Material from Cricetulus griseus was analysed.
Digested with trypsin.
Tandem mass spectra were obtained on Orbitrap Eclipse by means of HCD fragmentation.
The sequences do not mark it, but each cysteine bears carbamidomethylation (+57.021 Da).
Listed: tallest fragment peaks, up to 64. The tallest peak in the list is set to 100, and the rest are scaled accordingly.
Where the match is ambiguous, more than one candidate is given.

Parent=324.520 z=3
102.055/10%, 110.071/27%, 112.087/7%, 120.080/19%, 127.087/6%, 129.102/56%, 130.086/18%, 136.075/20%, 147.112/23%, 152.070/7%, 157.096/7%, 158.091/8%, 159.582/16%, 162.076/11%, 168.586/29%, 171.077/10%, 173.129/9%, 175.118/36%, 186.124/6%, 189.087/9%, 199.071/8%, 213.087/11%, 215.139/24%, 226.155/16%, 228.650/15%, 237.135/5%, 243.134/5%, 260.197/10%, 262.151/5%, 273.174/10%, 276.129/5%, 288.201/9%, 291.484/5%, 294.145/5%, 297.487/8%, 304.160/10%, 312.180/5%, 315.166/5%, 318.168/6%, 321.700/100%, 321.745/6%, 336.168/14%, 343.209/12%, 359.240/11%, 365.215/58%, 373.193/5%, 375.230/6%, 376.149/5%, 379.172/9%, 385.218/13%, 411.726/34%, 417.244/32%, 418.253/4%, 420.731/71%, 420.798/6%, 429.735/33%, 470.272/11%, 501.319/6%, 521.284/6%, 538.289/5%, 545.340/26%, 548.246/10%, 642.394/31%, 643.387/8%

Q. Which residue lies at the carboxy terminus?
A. That is arginine (R).

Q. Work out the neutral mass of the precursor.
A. Taking the proton mass 1.00728 off the m/z and then multiplying by 3 gives 970.538 Da.

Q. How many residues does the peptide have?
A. It has 8 residues.

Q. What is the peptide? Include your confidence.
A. IESPKLER - 99%

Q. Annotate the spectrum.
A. {"102.055": "imm. E", "112.087": "imm. R-17", "158.091": "y1-17", "175.118": "y1", "215.139": "a2", "226.155": "int PK", "243.134": "b2", "273.174": "y4^2", "304.160": "y2", "321.700": "y5^2", "365.215": "y6^2", "417.244": "y3", "420.731": "y7-18^2", "429.735": "y7^2", "538.289": "b5-17", "545.340": "y4", "642.394": "y5"}

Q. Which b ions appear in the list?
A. b2.

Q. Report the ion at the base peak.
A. m/z 321.700 represents y5^2, namely the last 5 residues (PKLER), charge 2+.